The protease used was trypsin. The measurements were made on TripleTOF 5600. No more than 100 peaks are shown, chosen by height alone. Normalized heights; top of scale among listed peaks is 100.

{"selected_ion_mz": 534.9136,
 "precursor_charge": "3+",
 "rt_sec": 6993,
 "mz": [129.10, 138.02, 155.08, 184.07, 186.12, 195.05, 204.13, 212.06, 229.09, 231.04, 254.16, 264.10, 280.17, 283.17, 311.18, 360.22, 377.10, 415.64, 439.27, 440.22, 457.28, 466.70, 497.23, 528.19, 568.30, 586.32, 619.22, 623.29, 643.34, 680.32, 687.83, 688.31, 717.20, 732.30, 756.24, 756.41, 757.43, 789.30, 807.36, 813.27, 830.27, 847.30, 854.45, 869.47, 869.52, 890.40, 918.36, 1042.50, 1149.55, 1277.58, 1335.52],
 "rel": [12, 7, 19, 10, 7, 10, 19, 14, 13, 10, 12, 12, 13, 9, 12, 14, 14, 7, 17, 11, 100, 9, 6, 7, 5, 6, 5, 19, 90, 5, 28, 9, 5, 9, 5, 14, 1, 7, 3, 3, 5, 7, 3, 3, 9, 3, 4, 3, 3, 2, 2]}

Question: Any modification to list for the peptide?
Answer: Yes, record glutathionylation on C4.

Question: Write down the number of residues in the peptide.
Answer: Its length is 13 residues.

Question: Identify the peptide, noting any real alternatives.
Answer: NNPC[Glutathione]LIGEPGVGK
ID confidence: fairly high, 90%
Also possible: none

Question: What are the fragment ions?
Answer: 129.10 -> y(1)-18 | 186.12 -> y(2)-18 | 204.13 -> y(2) | 212.06 -> b(2)-17 | 229.09 -> b(2) | 360.22 -> y(4) | 457.28 -> y(5) | 568.30 -> y(6)-18 | 586.32 -> y(6) | 643.34 -> y(7) | 687.83 -> y(11)^2 | 717.20 -> b(4)-17 | 756.41 -> y(8) | 830.27 -> b(5)-17 | 847.30 -> b(5) | 869.52 -> y(9) | 1277.58 -> y(10)

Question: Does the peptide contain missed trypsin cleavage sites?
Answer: Zero missed sites.